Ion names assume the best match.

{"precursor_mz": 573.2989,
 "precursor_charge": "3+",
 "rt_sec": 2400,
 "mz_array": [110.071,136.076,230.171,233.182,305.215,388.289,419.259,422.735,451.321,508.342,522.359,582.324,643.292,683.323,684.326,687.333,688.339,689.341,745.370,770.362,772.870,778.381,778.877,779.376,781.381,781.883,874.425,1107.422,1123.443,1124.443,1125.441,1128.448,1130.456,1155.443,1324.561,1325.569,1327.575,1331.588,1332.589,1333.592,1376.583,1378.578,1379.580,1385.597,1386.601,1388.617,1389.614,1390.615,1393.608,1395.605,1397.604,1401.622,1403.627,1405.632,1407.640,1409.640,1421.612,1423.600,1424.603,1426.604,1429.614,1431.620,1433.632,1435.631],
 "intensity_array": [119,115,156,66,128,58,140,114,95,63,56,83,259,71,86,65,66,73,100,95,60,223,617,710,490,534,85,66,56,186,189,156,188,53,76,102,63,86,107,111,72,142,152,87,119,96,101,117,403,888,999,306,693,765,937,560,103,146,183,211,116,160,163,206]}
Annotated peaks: nothing assigned
Assignment: not identified
Observed mass: 1716.875 Da

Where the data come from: Organism: Homo sapiens. Sample details: material: cells. For digestion, trypsin was used. The peptide ions were fragmented by HCD.